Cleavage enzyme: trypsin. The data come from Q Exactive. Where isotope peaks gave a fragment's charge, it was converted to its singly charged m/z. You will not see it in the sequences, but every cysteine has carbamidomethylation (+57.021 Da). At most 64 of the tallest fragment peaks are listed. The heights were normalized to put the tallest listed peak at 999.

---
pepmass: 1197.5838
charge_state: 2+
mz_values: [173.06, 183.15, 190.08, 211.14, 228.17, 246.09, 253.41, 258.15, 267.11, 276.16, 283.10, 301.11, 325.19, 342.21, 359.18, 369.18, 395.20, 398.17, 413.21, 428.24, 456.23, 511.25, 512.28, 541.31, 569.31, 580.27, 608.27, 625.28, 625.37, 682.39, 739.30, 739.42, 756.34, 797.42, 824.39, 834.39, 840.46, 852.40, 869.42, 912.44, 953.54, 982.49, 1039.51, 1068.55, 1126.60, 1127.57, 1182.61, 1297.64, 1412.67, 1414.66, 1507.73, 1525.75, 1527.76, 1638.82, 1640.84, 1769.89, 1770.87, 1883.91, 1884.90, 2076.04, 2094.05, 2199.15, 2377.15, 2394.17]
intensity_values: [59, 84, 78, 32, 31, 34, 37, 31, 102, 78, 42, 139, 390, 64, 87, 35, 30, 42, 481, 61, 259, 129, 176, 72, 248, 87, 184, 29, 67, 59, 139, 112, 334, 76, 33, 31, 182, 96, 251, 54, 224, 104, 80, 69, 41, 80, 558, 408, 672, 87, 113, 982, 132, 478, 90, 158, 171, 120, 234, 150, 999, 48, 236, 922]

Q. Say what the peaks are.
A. 2094.05 (y19), 1525.75 (y14), 2394.17 (prec), 1412.67 (y13), 1182.61 (y11), 413.21 (y3), 1638.82 (y15), 1297.64 (y12), 325.19 (int. PLN), 756.34 (b7), 456.23 (int. PLNM), 869.42 (b8), 569.31 (int. PLNMI), 1884.90 (y17 isotope), 953.54 (y8), 608.27 (b6-17), 840.46 (y7), 512.28 (y4), 1769.89 (y16), 2076.04 (y19-18), 739.30 (b7-17), 301.11 (b3), 511.25 (b5), 1883.91 (y17), 1507.73 (y14-18), 739.42 (y6), 982.49 (b9), 267.11 (int. HE), 852.40 (b8-17), 359.18 (int. LNM), 183.15 (int. PL-28), 276.16 (y2), 625.37 (y5), 682.39 (int. PLNMIL), 173.06 (b2), 283.10 (b3-18), 398.17 (b4), 246.09 (int. NM), 211.14 (int. PL), 258.15 (y2-18), 395.20 (y3-18)

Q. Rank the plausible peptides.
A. DGQPLNMILDDGGDLTNLVHEK
Posterior probability: 99%
Other possibilities: none in contention

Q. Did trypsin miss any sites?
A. No site was missed.